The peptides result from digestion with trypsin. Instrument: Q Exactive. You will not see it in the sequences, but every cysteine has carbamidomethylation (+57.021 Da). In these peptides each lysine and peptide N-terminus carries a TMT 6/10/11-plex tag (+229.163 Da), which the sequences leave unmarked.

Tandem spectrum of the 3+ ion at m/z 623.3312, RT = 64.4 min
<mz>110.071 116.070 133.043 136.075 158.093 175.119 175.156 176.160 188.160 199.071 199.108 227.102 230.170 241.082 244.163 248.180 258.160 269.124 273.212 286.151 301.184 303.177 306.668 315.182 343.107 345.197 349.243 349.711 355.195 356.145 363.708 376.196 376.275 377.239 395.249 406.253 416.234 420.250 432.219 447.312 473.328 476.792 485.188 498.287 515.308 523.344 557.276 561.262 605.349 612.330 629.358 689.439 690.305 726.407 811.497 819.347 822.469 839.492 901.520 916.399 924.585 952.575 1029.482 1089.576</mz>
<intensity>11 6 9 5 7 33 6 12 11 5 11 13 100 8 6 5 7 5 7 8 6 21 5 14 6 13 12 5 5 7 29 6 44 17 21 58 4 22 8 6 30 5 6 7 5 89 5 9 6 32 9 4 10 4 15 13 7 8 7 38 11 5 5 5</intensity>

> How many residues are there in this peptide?
13 residues in total.

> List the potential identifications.
RENPLLPEEEEQR
Confidence in the match: near certain, 99%
Close rivals: n/a

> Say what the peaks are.
175.119 -> y1; 303.177 -> y2; 432.219 -> y3; 561.262 -> y4; 690.305 -> y5; 819.347 -> y6; 916.399 -> y7; 1029.482 -> y8; 515.308 -> b2; 258.160 -> b2^2; 629.358 -> b3; 315.182 -> b3^2; 726.407 -> b4; 363.708 -> b4^2; 839.492 -> b5; 420.250 -> b5^2; 952.575 -> b6; 476.792 -> b6^2; 158.093 -> y1-17; 286.151 -> y2-17; 498.287 -> b2-17; 612.330 -> b3-17; 306.668 -> b3-17^2; 355.195 -> b4-17^2; 822.469 -> b5-17; 811.497 -> a5; 924.585 -> a6; 356.145 -> PEE internal; 485.188 -> PEEE internal; 230.170 -> tag ion